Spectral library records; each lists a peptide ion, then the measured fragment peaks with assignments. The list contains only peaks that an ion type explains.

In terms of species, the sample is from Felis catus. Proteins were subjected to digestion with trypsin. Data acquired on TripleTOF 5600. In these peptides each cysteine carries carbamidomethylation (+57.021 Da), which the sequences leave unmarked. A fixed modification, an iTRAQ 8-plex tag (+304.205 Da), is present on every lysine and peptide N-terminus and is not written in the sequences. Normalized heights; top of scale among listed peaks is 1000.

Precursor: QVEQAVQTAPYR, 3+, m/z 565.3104
433.268 / 1000 <b1> | 175.120 / 421 <y1> | 789.446 / 384 <b4> | 435.241 / 330 <y3>
661.386 / 316 <b3> | 735.372 / 301 <y6> | 532.339 / 287 <b2> | 607.312 / 277 <y5>
418.201 / 255 <y3-NH3> | 506.277 / 189 <y4> | 834.457 / 180 <y7> | 718.350 / 172 <y6-NH3>
How sure: confident, 99%

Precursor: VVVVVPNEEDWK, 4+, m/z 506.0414
404.280 / 1000 <b1> | 602.420 / 715 <b3> | 503.348 / 696 <b2> | 451.315 / 660 <y1>
159.091 / 558 <W immonium> | 701.473 / 276 <b4> | 341.145 / 200 <internal-PNE> | 752.416 / 122 <y3>
376.288 / 107 <a1>
How sure: confident, 99%